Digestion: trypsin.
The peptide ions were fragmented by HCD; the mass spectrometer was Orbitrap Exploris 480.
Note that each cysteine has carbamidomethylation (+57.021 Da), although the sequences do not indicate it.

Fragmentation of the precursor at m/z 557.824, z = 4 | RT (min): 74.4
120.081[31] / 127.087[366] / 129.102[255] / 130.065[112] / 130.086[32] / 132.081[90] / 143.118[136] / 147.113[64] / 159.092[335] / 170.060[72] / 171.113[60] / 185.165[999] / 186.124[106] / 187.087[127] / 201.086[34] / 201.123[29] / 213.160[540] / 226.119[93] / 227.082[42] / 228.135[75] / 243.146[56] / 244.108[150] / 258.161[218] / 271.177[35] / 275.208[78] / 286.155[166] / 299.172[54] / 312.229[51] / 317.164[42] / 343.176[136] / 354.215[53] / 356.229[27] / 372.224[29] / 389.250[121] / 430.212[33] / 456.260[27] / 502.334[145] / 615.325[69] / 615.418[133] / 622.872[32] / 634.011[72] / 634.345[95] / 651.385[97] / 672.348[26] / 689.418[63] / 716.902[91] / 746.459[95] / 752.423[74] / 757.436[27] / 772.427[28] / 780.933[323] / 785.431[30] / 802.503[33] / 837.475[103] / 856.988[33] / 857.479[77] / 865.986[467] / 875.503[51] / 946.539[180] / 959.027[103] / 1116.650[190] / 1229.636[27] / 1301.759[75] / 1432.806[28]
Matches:
  VIVWGLGAMGKGIAEMLLNKK | 99%
PTMs: none | Elemental formula: C102H174N26O25S2 | Explained intensity: 79% | Bond coverage: 18 of 20 | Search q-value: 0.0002 | Neutral mass: 2227.267 Da | Order taken from the database: V1-I2, G12-I13
Fragment assignments: [(129.102, "y1-H2O"), (130.086, "y1-NH3"), (143.118, "internal GL-CO"), (147.113, "y1"), (159.092, "immonium W"), (171.113, "internal GL"), (185.165, "a2"), (186.124, "internal GK"), (201.086, "internal AE"), (213.160, "b2"), (228.135, "internal LN"), (243.146, "internal NK"), (244.108, "internal WG"), (258.161, "internal VW-CO"), (275.208, "y2"), (286.155, "internal VW"), (299.172, "internal GLGA"), (312.229, "b3"), (317.164, "internal MGK"), (343.176, "internal VWG"), (356.229, "internal LNK"), (372.224, "y3-NH3"), (389.250, "y3"), (456.260, "internal IVWG"), (502.334, "y4"), (615.418, "y5"), (622.872, "y11++"), (651.385, "y12++"), (716.902, "y13++"), (746.459, "y6"), (752.423, "y14++"), (772.427, "y15-NH3++"), (780.933, "y15++"), (837.475, "y16++"), (856.988, "y17-H2O++"), (865.986, "y17++"), (875.503, "y7"), (946.539, "y8"), (959.027, "y18++"), (1116.650, "y10"), (1301.759, "y12"), (1432.806, "y13")]